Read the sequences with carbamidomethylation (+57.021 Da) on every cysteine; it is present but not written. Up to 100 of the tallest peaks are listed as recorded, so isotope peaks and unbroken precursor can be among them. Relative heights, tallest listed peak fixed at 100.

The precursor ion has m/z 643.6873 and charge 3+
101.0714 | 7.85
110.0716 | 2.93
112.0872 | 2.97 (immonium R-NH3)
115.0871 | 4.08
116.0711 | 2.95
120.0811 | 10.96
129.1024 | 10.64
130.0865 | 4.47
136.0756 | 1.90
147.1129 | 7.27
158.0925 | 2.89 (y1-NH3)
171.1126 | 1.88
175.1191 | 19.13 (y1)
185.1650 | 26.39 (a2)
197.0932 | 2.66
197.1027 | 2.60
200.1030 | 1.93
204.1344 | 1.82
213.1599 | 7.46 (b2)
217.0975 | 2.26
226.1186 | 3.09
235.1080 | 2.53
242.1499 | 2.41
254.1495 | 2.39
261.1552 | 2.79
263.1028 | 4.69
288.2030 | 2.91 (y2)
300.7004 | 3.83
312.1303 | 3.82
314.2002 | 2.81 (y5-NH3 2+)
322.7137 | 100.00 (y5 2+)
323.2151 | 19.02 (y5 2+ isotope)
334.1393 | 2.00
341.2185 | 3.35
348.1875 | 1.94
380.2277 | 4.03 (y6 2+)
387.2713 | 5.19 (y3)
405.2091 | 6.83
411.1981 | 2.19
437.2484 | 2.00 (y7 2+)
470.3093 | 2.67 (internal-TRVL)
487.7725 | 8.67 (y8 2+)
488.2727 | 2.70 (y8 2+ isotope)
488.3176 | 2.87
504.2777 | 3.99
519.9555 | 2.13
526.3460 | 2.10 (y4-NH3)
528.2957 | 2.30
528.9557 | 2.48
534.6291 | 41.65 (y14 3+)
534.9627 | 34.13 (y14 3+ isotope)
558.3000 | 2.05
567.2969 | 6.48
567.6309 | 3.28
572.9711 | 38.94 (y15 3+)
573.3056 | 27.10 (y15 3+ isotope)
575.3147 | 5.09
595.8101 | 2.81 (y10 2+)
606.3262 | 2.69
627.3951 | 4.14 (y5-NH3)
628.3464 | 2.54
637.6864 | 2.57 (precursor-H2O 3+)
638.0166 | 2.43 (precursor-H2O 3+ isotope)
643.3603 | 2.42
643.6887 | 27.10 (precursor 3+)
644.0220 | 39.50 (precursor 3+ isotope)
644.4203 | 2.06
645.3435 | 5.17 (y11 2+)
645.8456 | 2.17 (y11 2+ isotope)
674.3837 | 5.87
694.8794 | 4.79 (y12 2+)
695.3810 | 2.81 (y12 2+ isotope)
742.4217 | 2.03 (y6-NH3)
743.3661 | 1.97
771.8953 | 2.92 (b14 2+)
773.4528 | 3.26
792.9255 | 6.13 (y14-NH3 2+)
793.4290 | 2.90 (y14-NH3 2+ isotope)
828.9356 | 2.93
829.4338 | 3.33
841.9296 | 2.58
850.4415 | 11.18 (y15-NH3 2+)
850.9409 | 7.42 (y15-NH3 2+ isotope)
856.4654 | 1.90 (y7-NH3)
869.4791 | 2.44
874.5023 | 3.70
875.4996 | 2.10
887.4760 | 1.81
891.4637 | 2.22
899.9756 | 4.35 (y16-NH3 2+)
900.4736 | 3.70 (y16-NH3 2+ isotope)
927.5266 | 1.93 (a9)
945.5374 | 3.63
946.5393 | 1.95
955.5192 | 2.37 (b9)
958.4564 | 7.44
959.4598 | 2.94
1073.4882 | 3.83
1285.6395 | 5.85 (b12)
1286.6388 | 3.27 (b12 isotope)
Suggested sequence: IVDGRVVSETNDTRVLR
Posterior probability: 99%
Calculated mass: 1928.0439 Da
Precursor mass error: -2.0 ppm
Explained intensity: 71%
Cleavages seen: 12 of 16
Species: Mus musculus
Measured neutral mass: 1928.040 Da
Order not shown by the fragments: I1-V2, G4-R5, S8-E9, T13-R14

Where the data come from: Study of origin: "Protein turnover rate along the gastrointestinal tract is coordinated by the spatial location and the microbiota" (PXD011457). The sample was prepared from Mus musculus. Experimental condition: fraction: SAX fraction pH 11. Digestion: trypsin. MS2 fragmentation method: HCD.